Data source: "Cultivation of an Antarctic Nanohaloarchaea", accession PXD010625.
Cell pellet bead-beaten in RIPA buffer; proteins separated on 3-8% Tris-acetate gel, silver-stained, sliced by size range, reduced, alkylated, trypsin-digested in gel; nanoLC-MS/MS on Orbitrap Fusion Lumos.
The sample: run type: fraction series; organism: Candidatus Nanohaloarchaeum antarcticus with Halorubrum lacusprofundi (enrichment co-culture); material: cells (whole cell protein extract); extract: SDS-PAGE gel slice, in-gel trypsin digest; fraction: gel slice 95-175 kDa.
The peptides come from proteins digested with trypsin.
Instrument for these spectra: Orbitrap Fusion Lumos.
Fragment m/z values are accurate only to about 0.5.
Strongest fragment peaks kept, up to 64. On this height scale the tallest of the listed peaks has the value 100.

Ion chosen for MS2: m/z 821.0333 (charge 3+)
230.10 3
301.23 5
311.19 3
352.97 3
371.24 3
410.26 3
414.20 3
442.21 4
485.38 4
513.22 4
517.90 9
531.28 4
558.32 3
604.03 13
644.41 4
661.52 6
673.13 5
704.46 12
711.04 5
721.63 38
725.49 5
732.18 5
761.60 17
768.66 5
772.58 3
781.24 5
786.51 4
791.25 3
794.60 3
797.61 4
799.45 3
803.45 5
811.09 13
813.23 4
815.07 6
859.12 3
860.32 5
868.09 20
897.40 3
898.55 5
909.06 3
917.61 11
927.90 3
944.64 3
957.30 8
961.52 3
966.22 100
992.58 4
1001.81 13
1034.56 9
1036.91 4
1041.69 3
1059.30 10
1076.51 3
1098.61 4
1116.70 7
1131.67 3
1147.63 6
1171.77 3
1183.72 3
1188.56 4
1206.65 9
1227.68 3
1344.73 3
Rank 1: GGDDDAPVNVTVDGDTGGDFPERR [confident]
Modified residues: none
Theoretical neutral mass: 2460.0789 Da
Precursor error: -0.4 ppm
Cleavages seen: 12 of 23
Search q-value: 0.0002
Observed mass: 2460.078 Da
Fragment assignments:
mz,ion
966.22,y18 2+
868.09,y16 2+
761.60,y14 2+
1001.81,y19 2+ or b21 2+
811.09,y15 2+
604.03,y11 2+
704.46,y5
917.61,y17 2+
1059.30,y20 2+
1206.65,y11
1034.56,y9
517.90,y9 2+
1116.70,y21 2+
661.52,y12 2+
711.04,y13 2+
531.28,b6
1188.56,y11-H2O
513.22,b6-H2O
1041.69,b11
230.10,b3